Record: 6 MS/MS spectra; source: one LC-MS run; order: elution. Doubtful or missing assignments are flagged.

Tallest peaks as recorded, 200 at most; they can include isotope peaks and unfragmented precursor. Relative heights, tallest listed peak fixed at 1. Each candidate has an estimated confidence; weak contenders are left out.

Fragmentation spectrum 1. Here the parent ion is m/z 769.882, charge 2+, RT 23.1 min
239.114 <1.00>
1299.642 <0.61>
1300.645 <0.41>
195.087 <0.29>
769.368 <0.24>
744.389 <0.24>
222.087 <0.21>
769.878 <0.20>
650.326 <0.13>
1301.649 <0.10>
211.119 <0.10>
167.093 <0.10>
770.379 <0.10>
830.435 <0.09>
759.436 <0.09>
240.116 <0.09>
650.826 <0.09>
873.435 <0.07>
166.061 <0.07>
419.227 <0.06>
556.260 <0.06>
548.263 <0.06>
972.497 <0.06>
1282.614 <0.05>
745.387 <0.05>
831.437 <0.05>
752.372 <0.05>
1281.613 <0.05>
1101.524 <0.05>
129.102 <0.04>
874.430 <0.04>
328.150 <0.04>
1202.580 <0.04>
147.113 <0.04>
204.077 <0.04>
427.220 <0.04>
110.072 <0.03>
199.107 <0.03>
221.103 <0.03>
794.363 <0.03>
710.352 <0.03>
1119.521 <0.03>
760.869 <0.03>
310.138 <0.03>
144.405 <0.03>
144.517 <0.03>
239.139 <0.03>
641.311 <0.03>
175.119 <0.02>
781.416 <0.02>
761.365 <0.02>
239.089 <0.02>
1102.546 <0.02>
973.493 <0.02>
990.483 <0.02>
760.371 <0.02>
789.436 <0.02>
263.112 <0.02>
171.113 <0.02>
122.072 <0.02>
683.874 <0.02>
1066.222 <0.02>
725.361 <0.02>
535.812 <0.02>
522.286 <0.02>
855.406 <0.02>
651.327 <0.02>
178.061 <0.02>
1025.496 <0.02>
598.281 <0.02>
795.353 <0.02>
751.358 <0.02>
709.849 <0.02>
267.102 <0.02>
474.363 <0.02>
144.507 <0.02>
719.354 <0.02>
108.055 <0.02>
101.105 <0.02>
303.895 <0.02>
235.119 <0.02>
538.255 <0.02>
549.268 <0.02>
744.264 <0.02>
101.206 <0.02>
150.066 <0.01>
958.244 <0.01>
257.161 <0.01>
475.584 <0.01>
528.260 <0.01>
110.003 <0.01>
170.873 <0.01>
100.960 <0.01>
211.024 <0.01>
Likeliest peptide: THPTEVEPVEGSQK picked at isotope +1
Conf.: 0.99
Elemental formula: C65H104N18O25
Share of listed intensity explained: 64%
Source protein: Uncharacterized protein (AXG93_2584s1480, A0A176VGN8)
Position in protein: 743-756
Precursor neutral mass: 1537.749 Da (M+1 peak)
Stretches of unproven order: T1-H2, P8-V9, G11-Q13
Peak labels: 239.114 is b2; 1299.642 is y12; 1300.645 is y12 isotope; 744.389 is y7; 650.326 is y12(2+); 1301.649 is y12 2nd isotope; 211.119 is a2; 240.116 is b2 isotope; 650.826 is y12(2+) isotope; 873.435 is y8; 419.227 is y4; 556.260 is internal-PTEVE; 548.263 is y5; 972.497 is y9; 1282.614 is y12-NH3; 745.387 is y7 isotope; 1281.613 is y12-H2O; 1101.524 is y10; 129.102 is y1-H2O; 328.150 is internal-PTE; 1202.580 is y11; 147.113 is y1; 427.220 is internal-PTEV; 110.072 is immonium H; 199.107 is internal-PT; 221.103 is b2-H2O; 794.363 is b7; 710.352 is y13-NH3(2+); 1119.521 is b10; 760.869 is prec-NH3(2+); 310.138 is internal-PTE-H2O; 641.311 is y12-H2O(2+); 761.365 is prec-NH3(2+) isotope; 973.493 is y9 isotope; 990.483 is b9; 760.371 is prec-H2O(2+); 171.113 is internal-PT-CO; 855.406 is y8-H2O; 651.327 is y12(2+) 2nd isotope; 598.281 is internal-PVEGSQ; 709.849 is y13-H2O(2+); 235.119 is internal-HP; 549.268 is y5 isotope; 257.161 is y2-H2O

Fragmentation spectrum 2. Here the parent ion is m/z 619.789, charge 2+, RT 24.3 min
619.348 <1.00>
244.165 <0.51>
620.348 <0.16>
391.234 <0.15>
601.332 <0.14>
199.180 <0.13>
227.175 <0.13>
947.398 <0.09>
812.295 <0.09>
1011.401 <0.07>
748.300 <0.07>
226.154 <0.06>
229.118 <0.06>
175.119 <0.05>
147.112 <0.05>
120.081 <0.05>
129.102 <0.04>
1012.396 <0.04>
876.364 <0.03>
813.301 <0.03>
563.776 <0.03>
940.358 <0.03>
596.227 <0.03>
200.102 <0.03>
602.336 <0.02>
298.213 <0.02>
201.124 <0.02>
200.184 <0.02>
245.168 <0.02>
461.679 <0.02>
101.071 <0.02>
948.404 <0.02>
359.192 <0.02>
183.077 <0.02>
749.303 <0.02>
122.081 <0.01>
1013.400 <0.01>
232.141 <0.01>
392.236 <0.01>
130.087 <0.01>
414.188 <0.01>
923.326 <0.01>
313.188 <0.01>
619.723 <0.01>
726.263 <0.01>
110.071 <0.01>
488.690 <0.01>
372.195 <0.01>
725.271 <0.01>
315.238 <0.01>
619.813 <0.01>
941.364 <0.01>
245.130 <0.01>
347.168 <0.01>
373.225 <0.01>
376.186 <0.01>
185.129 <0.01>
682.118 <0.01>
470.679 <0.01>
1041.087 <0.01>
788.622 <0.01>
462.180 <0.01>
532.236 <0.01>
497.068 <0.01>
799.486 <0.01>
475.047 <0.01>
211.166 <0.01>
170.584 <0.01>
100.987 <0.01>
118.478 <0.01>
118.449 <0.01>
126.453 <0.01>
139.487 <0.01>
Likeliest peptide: LLAQSEC[Carbamidomethyl]NM[Oxidation]R picked at isotope +1
Conf.: 0.99
Elemental formula: C48H84N16O18S2
Share of listed intensity explained: 27%
Precursor neutral mass: 1237.563 Da (M+1 peak)
Stretches of unproven order: C7-M9
Peak labels: 199.180 is a2; 227.175 is b2; 947.398 is y8-CH4SO; 812.295 is y6; 1011.401 is y8; 748.300 is y6-CH4SO; 175.119 is y1; 1012.396 is y8 isotope; 876.364 is y7-CH4SO; 813.301 is y6 isotope; 940.358 is y7; 596.227 is y4; 298.213 is b3; 200.184 is a2 isotope; 461.679 is y7-H2O(2+); 101.071 is immonium Q; 948.404 is y8-CH4SO isotope; 749.303 is y6-CH4SO isotope; 1013.400 is y8 2nd isotope; 923.326 is y7-NH3; 313.188 is internal-LAQ; 725.271 is y5; 941.364 is y7 isotope; 470.679 is y7(2+); 462.180 is y7-H2O(2+) isotope

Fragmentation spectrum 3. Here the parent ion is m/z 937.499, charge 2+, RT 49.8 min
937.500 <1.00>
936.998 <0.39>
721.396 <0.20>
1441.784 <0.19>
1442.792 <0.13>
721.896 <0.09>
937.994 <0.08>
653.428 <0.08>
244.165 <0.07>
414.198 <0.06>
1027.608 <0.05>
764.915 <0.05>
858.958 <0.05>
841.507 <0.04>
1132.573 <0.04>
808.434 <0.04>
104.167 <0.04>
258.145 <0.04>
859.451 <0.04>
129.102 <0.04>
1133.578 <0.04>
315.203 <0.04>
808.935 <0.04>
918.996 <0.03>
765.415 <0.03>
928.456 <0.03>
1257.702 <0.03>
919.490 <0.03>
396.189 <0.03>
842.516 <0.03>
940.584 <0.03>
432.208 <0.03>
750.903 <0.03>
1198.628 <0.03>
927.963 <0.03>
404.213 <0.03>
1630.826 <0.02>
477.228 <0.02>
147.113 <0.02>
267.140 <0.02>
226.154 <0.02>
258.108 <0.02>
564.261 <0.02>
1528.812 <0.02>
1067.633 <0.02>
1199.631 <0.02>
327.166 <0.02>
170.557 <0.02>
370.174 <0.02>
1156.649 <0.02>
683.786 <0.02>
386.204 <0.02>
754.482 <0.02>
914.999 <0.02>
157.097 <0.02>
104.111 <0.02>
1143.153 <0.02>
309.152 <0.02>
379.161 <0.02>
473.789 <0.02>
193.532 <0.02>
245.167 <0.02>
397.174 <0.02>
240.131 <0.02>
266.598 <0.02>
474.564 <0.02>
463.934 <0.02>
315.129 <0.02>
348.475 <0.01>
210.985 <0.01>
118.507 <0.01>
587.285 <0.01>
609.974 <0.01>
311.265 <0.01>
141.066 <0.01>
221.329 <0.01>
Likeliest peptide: GVTSSPSTESVSTPLKAPK picked at isotope +1
Conf.: 0.99
Elemental formula: C80H137N21O30
Share of listed intensity explained: 77%
Source protein: COP1-interacting protein 7 (AXG93_3544s1010, A0A176VPS5)
Position in protein: 1442-1460
Precursor neutral mass: 1872.983 Da (M+1 peak)
Stretches of unproven order: G1-V2, P6-S7, P14-K16
Peak labels: 937.500 is prec(2+) isotope; 936.998 is prec(2+); 721.396 is y14(2+); 1441.784 is y14; 1442.792 is y14 isotope; 721.896 is y14(2+) isotope; 937.994 is prec(2+) 2nd isotope; 653.428 is y6; 244.165 is y2; 414.198 is b5-H2O; 1027.608 is y10; 764.915 is y15(2+); 858.958 is y17(2+); 841.507 is y8; 808.434 is y16(2+); 258.145 is b3; 129.102 is a2; 315.203 is y3; 808.935 is y16(2+) isotope; 765.415 is y15(2+) isotope; 1257.702 is y12; 842.516 is y8 isotope; 940.584 is y9; 432.208 is b5; 404.213 is a5; 147.113 is y1; 226.154 is y2-H2O; 1528.812 is y15; 327.166 is b4-H2O; 1156.649 is y11; 754.482 is y7; 157.097 is b2; 245.167 is y2 isotope; 240.131 is b3-H2O

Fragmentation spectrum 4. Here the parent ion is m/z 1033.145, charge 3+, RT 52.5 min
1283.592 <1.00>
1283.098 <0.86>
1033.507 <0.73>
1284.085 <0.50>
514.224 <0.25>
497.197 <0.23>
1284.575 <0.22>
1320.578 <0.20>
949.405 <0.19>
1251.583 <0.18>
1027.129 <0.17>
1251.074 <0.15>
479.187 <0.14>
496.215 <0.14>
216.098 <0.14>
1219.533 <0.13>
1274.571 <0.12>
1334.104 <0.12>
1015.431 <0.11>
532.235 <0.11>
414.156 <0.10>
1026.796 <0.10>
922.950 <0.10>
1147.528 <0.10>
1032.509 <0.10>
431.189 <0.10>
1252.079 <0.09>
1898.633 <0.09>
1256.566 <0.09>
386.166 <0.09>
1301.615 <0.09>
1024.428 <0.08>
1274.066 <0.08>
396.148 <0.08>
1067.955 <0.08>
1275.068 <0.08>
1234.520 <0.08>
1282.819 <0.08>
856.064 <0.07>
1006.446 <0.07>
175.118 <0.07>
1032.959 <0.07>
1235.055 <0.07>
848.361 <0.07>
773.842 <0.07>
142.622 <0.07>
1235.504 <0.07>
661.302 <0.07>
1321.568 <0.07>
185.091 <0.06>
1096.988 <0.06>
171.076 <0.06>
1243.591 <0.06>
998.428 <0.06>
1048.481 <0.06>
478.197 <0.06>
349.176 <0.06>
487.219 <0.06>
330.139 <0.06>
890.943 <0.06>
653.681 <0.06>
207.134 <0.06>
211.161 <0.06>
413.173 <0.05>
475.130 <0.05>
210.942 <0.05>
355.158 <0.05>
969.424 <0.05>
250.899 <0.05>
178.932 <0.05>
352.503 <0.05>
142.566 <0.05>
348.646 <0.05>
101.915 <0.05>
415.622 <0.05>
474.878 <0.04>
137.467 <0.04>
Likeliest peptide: QSNTTPSSTSSSSPASGLVTGNVTSTSM[Oxidation]NHR picked at isotope +1
Conf.: 0.85
Elemental formula: C121H202N40O53S
Share of listed intensity explained: 54%
Source protein: Uncharacterized protein (AXG93_815s1280, A0A176W2N5)
Position in protein: 351-381
Precursor neutral mass: 3096.413 Da (M+1 peak)
Stretches of unproven order: Q1-S2, P6-S8, P14-V19, G21-N22, S25-H30
Peak labels: 1283.592 is y26(2+) isotope; 1283.098 is y26(2+); 1284.085 is y26(2+) 2nd isotope; 514.224 is b5-H2O; 1284.575 is y26(2+) 3rd isotope; 1320.578 is y12; 949.405 is y8; 1027.129 is prec-H2O(3+) isotope; 216.098 is b2; 1219.533 is y11; 1274.571 is y26-H2O(2+) isotope; 532.235 is b5; 414.156 is b4-NH3; 1026.796 is prec-H2O(3+); 922.950 is y18(2+); 1147.528 is y23(2+); 431.189 is b4; 1274.066 is y26-H2O(2+); 1275.068 is y26-H2O(2+) 2nd isotope; 1234.520 is b13-H2O; 175.118 is y1; 848.361 is y7; 1235.504 is b13-NH3; 185.091 is internal-PS; 1096.988 is y22(2+); 1048.481 is y9; 330.139 is b3; 890.943 is y18-CH4SO(2+); 413.173 is b4-H2O

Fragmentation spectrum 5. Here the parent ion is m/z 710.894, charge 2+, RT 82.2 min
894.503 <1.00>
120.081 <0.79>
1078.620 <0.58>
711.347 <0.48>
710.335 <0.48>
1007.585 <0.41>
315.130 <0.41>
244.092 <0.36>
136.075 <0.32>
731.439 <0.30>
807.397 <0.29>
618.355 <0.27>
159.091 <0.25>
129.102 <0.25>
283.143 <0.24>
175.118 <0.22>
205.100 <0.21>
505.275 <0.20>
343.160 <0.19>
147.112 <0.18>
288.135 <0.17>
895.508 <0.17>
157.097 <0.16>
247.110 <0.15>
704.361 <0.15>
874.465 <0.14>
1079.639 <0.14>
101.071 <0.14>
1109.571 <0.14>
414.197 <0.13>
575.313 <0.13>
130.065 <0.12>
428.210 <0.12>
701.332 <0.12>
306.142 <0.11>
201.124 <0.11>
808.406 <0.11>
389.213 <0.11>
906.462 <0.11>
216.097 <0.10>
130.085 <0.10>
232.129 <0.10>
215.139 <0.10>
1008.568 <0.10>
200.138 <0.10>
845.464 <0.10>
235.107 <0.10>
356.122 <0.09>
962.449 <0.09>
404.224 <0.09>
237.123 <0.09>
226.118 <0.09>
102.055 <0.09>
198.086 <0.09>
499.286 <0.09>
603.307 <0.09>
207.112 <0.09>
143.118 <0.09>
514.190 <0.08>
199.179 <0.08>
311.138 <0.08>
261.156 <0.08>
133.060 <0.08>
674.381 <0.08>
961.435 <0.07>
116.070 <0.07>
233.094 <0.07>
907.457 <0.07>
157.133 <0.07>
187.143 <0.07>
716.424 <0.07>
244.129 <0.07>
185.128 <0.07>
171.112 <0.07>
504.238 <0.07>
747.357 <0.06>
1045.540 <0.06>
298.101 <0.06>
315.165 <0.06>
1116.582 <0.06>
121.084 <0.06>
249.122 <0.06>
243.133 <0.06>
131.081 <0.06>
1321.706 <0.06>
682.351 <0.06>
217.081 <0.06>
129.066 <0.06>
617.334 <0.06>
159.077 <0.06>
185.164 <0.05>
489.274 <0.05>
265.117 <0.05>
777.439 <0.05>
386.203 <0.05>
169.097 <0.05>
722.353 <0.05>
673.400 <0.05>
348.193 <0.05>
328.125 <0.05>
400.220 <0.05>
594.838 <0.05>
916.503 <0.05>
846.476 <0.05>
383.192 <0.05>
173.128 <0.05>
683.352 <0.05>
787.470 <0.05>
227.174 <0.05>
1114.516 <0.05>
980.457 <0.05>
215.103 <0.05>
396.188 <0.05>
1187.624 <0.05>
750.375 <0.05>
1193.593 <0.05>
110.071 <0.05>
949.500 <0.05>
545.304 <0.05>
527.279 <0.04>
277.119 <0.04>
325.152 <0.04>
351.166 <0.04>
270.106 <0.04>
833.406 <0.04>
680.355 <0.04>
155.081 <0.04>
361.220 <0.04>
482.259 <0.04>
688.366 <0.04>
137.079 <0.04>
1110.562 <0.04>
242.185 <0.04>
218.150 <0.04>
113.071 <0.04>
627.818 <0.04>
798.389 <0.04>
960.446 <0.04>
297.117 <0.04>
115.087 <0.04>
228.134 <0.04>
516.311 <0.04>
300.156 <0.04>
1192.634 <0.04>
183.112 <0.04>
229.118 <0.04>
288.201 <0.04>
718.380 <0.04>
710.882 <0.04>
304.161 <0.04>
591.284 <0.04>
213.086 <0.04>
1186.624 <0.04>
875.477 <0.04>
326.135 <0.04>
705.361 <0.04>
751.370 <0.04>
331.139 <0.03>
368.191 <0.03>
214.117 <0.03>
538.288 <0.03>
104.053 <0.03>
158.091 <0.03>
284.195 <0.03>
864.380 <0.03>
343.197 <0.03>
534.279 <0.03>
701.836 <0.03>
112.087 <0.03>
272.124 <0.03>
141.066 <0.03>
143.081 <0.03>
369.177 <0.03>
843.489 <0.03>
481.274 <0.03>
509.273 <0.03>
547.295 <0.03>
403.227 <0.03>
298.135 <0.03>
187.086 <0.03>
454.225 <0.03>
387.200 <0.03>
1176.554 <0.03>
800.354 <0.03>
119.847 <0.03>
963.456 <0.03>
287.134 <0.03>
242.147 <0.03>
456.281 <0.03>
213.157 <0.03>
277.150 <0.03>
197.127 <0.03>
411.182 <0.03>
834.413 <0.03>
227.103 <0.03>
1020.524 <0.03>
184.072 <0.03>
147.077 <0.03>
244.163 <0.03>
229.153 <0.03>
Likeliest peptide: VN[Deamidated]QAIYLLTTGAR
Conf.: 0.95
Elemental formula: C63H105N17O20
Share of listed intensity explained: 29%
Source protein: Small ribosomal subunit protein uS7 domain-containing protein (AXG93_1550s1160, A0A176WQ19)
Position in protein: 146-158
Precursor neutral mass: 1419.773 Da
Stretches of unproven order: T10-A12
Peak labels: 894.503 is y8; 1078.620 is y10; 1007.585 is y9; 315.130 is internal-N[Deamidated]QA; 136.075 is immonium Y; 731.439 is y7; 618.355 is y6; 175.118 is y1; 505.275 is y5; 343.160 is b3; 895.508 is y8 isotope; 101.071 is immonium Q; 414.197 is b4; 428.210 is internal-N[Deamidated]QAI; 404.224 is y4; 499.286 is a5; 315.165 is a3; 1321.706 is y12; 386.203 is a4; 348.193 is internal-AIY; 594.838 is y11-H2O(2+); 916.503 is b8; 215.103 is b2; 396.188 is b4-H2O; 527.279 is b5; 325.152 is b3-H2O; 137.079 is immonium Y isotope; 326.135 is b3-NH3; 158.091 is y1-NH3; 112.087 is immonium R-NH3; 509.273 is b5-H2O; 387.200 is y4-NH3

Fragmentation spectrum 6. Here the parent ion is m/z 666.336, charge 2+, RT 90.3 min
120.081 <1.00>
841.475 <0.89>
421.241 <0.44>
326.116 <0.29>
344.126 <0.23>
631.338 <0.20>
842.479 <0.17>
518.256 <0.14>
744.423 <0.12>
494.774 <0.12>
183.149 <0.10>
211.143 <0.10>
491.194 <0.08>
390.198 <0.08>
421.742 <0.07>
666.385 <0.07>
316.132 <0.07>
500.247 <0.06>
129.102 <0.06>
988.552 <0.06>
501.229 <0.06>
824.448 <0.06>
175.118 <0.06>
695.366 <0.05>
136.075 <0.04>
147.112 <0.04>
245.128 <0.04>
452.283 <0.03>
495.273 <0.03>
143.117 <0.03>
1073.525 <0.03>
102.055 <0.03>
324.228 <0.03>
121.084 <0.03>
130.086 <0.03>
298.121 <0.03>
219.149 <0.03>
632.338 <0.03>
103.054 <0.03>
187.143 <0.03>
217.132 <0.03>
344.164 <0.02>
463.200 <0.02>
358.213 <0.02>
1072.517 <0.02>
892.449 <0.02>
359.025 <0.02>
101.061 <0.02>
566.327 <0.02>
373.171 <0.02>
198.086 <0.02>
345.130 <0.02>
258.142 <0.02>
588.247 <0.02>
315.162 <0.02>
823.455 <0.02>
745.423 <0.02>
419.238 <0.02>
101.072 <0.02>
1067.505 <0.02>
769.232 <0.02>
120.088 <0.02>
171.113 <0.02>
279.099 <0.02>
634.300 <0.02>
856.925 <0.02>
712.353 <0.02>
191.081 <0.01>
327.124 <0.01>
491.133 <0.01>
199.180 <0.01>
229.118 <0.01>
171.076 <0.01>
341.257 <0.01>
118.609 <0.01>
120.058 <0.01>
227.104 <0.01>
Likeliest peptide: C[Pyro-carbamidomethyl]TVFPLIQNEK
Conf.: 0.70
Precursor neutral mass: 1330.657 Da
Peak labels: 120.081 is immonium F; 841.475 is y7; 421.241 is y7(2+); 326.116 is b3-H2O; 344.126 is b3; 631.338 is y5; 842.479 is y7 isotope; 518.256 is y4; 744.423 is y6; 494.774 is y8(2+); 183.149 is internal-PL-CO; 211.143 is internal-PL; 491.194 is b4; 390.198 is y3; 421.742 is y7(2+) isotope; 316.132 is a3; 500.247 is y4-H2O; 129.102 is y1-H2O; 988.552 is y8; 501.229 is y4-NH3; 824.448 is y7-NH3; 695.366 is internal-PLIQNE; 147.112 is y1; 245.128 is internal-FP; 452.283 is internal-PLIQ; 495.273 is y8(2+) isotope; 102.055 is immonium E; 324.228 is internal-PLI; 121.084 is immonium F isotope; 130.086 is y1-NH3; 632.338 is y5 isotope; 217.132 is internal-FP-CO; 463.200 is a4; 358.213 is internal-FPL; 566.327 is internal-PLIQN; 373.171 is y3-NH3; 345.130 is b3 isotope; 258.142 is y2-H2O; 588.247 is b5; 745.423 is y6 isotope; 101.072 is immonium Q

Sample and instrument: Organism(s): Marchantia polymorpha. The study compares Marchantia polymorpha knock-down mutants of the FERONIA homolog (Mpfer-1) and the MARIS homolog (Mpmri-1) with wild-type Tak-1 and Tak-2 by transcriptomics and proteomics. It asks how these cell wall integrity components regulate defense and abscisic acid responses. Experimental condition: run type: fraction series; material: thallus with rhizoids; pooled conditions: Tak-1, Tak-2, Mpfer-1, Mpmri-1; extract: strong cation exchange fractionation; fraction: SCX fraction 6. The peptides result from digestion with trypsin. Instrument = Q Exactive Plus; fragmentation = HCD.